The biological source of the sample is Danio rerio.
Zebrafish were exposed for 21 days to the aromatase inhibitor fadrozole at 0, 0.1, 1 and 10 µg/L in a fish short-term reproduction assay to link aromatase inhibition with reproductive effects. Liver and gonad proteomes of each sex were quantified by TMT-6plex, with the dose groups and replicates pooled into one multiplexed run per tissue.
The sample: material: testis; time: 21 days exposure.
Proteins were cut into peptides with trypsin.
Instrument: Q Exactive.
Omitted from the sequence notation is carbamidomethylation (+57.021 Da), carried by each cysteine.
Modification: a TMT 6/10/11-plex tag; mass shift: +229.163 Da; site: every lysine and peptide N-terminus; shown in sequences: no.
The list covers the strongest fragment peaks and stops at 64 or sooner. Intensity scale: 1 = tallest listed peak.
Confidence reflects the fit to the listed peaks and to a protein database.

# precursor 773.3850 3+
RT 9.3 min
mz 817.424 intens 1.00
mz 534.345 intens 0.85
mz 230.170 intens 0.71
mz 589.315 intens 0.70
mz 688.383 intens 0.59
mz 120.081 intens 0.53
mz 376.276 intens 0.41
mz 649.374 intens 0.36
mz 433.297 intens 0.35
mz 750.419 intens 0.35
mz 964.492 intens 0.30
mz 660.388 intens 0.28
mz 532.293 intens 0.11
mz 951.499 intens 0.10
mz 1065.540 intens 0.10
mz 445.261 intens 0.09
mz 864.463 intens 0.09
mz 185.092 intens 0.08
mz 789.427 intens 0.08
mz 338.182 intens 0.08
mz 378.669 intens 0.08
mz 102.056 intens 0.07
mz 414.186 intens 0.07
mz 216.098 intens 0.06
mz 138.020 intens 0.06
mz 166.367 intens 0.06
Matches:
  SQSGVEFTTGGSSNTDTGK - firm, 99%
Modifications: only the fixed ones
Formula: C90[13C]8H158N24[15N]2O38
Explained intensity: 94%
Bond coverage: 14 of 18
Protein: Non-selective voltage-gated ion channel VDAC3 (vdac3, B0R197)
Residues: 70-88
Organism: Danio rerio
Order not fixed by the main ion series: S1-Q2, T9-S12
Identified fragments:
b_6 817.424
y_3 534.345
cleaved tag 230.170
b_4 589.315
b_5 688.383
immonium F 120.081
y_1 376.276
y_4 649.374
y_2 433.297
y_5 750.419
b_7 964.492
a_5 660.388
b_3 532.293
y_7 951.499
b_8 1065.540
b_2 445.261
y_6 864.463
a_6 789.427
immonium E 102.056
internal QS 216.098